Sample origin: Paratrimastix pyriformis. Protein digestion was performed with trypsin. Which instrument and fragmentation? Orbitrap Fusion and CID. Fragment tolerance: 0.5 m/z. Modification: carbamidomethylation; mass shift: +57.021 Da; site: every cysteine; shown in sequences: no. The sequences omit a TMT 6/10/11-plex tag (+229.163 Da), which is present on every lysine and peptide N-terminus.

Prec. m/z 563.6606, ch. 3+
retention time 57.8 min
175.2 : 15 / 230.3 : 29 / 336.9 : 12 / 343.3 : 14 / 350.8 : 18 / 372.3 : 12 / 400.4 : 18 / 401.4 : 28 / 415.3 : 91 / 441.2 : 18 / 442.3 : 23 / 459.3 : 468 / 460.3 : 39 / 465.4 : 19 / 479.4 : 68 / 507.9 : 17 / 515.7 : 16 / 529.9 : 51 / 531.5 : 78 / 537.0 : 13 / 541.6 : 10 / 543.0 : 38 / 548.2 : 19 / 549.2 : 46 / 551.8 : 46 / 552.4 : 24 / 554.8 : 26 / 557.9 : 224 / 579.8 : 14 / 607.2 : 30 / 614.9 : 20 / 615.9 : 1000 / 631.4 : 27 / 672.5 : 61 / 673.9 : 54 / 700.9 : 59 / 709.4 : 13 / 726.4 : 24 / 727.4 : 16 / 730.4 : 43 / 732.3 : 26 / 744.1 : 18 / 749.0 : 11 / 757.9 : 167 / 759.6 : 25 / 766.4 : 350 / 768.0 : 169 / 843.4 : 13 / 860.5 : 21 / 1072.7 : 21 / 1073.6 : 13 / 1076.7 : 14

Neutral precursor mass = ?
1687.960 Da, found by subtracting 1.00728 from the m/z and multiplying the difference by 3.

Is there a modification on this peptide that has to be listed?
No, nothing to report.

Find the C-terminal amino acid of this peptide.
R, arginine.

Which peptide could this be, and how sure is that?
LKEQTGDLGNR, probability 99%

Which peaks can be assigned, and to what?
230.3,y4^2
415.3,b3^2
442.3,y4-NH3
459.3,y4
460.3,y4+i
479.4,b4^2
529.9,b5^2
557.9,precursor-H2O^3
607.2,b7-H2O^2
615.9,b7^2
631.4,y6
673.9,y10^2
700.9,b9^2
732.3,y7
757.9,b10^2
860.5,y8

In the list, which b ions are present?
b3, b4, b5, b7, b9 and b10.

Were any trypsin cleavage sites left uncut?
1 altogether: after K2.